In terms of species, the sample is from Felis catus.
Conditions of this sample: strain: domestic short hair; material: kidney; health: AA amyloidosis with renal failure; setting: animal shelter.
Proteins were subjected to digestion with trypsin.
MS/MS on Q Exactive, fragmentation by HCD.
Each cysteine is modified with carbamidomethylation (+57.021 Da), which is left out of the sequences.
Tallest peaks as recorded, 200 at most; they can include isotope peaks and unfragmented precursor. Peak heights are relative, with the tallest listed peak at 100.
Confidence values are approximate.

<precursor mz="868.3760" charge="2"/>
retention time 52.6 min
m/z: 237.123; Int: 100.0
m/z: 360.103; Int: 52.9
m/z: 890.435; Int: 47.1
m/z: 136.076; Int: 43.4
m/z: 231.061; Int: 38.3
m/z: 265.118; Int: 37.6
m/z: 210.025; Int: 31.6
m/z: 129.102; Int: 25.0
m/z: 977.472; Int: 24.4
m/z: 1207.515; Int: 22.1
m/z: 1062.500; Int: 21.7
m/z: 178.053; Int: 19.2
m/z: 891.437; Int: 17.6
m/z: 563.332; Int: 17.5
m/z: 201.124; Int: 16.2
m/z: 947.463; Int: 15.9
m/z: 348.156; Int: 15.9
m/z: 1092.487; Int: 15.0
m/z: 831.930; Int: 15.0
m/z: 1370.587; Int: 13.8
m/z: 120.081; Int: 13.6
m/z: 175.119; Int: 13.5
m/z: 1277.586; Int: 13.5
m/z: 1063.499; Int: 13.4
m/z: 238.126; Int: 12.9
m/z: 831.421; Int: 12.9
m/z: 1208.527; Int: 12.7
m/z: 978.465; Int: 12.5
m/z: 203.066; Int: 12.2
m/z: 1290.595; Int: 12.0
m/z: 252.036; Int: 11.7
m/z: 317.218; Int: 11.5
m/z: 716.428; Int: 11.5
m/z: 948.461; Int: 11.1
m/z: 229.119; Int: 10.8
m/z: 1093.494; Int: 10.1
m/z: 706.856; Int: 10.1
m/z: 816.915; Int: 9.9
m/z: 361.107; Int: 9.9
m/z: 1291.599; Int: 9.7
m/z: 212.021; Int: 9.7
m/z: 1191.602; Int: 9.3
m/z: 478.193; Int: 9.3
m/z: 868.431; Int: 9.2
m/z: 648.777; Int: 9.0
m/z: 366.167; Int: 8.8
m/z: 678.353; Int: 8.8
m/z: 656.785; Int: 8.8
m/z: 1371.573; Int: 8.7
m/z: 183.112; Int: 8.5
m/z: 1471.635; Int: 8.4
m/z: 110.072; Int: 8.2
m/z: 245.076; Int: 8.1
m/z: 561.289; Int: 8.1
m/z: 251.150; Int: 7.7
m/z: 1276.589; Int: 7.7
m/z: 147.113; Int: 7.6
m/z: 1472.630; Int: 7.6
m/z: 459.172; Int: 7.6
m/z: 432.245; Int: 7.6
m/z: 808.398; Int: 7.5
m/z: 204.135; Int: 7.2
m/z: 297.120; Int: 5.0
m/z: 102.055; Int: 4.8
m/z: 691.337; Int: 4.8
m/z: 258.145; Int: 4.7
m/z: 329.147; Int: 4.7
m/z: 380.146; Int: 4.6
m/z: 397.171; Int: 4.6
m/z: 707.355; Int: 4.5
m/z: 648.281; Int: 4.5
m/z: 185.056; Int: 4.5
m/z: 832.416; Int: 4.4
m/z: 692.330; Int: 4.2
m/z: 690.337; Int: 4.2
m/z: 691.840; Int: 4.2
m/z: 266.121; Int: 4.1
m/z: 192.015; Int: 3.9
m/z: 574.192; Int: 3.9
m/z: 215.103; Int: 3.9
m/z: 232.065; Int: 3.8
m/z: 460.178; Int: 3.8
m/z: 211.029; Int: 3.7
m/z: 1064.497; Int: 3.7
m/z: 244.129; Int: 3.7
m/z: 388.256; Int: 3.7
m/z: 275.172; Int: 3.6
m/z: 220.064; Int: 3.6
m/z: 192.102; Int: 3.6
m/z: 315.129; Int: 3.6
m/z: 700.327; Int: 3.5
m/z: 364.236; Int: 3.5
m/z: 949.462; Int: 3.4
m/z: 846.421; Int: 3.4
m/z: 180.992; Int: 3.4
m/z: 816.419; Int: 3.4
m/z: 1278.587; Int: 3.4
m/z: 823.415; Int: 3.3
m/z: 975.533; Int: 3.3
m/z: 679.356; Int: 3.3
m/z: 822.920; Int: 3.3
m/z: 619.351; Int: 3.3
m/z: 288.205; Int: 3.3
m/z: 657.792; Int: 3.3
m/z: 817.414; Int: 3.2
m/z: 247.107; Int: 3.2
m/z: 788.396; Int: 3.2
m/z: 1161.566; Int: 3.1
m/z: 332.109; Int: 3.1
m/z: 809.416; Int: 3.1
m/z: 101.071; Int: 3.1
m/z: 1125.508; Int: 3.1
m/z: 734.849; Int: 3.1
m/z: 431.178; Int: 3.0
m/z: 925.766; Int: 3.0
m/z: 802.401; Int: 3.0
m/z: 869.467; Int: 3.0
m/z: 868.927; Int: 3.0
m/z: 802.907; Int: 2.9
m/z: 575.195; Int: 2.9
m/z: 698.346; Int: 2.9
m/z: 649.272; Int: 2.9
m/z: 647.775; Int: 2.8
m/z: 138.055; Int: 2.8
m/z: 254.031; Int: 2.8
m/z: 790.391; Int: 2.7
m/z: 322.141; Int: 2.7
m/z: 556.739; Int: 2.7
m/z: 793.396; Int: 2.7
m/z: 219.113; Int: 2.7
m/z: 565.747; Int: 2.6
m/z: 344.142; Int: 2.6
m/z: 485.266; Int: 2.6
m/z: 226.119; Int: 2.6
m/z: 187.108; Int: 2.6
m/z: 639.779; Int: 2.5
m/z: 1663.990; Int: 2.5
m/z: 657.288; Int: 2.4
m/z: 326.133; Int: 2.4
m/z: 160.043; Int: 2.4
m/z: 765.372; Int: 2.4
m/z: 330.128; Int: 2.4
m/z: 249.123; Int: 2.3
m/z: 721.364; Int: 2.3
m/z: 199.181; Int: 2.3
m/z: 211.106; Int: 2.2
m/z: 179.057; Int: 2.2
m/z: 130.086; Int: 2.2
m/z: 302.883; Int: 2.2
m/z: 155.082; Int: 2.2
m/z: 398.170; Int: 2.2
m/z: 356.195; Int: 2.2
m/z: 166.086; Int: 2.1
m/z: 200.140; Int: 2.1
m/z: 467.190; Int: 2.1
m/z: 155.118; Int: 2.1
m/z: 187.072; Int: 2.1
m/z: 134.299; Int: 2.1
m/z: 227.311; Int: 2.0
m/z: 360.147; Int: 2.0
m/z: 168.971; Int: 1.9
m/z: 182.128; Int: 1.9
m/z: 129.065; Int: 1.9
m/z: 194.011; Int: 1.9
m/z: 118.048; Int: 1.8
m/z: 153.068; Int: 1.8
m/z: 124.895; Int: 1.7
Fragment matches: 175.119 [y1], 288.205 [y2], 563.332 [y4], 678.353 [y5], 793.396 [y6], 890.435 [y7], 977.472 [y8], 1092.487 [y9], 1207.515 [y10], 1370.587 [y11], 1471.635 [y12], 265.118 [b2], 366.167 [b3], 247.107 [b2-H2O], 348.156 [b3-H2O], 237.123 [a2], 380.146 [internal TYD], 101.071 [imm. Q], 120.081 [imm. F], 136.076 [imm. Y], 238.126 [a2+i], 266.121 [b2+i], 679.356 [y5+i], 891.437 [y7+i], 1093.494 [y9+i], 1208.527 [y10+i], 1472.630 [y12+i]
Ranked matches:
* TYTYDDSPDDFQLR (confidence 99%)
Modifications: none | Theoretical neutral mass: 1734.7373 Da | Mass error: +0.1 ppm | Share of listed intensity explained: 36% | Bonds covered: 11 of 13 | From protein: Glucosylceramidase (GBA, A0ABI7WYW2) | Position in protein: 122-135 | Organism: Felis catus | Stretches of unproven order: T1-Y2, F11-Q12